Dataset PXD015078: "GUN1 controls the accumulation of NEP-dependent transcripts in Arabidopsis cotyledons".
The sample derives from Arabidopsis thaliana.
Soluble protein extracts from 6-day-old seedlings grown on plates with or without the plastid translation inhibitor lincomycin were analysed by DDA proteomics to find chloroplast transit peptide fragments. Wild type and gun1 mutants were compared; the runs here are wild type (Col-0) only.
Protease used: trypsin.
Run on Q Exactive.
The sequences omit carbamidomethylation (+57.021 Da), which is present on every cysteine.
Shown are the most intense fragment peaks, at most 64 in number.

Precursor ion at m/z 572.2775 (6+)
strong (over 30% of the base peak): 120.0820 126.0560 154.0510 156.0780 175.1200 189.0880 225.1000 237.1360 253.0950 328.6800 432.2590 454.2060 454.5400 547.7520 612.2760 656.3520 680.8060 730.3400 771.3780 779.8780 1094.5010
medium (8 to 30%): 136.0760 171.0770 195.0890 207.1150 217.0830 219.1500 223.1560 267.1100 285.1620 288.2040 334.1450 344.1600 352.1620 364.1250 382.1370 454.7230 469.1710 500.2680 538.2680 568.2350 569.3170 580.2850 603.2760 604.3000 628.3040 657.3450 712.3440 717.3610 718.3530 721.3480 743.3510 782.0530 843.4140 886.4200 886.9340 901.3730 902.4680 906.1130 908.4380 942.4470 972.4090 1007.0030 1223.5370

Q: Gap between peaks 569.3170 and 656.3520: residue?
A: The spacing comes out at 87.0350. That corresponds to serine (S), residue mass 87.0320.

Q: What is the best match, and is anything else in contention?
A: SEN[Deamidated]HVFADAIGHHIQNVVVHEGEHDSHGSIR [95%]

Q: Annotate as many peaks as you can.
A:
120.0820: imm F
175.1200: y1
189.0880: a2
195.0890: int(GH)
217.0830: b2
225.1000: int(SH)
237.1360: int(HV)
253.0950: int(N[Deamidated]H)
267.1100: int(HE)
285.1620: y5++
288.2040: y2
328.6800: y6++
352.1620: int(N[Deamidated]HV)
364.1250: int(EN[Deamidated]H-H2O)
382.1370: int(EN[Deamidated]H)
432.2590: y4
454.2060: y12+++
454.5400: y12+++ 13C
454.7230: y8++
469.1710: b4
547.7520: y10++
568.2350: b5
569.3170: y5
603.2760: y11-H2O++
612.2760: y11++
656.3520: y6
680.8060: y12++
717.3610: y19+++
730.3400: y13++
771.3780: y7
779.8780: y14++
782.0530: y21+++
886.4200: b16++
901.3730: b8
908.4380: y8
972.4090: b9
1007.0030: y18++
1094.5010: y10
1223.5370: y11

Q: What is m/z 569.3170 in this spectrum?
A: That peak, m/z 569.3170, is y5: the last 5 residues (HGSIR), charge 1+.

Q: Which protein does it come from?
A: AT4G23670 protein (At4g23670, Q9SUR0), residues 26 to 56.

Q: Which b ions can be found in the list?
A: b2, b4, b5, b8, b9 and b16.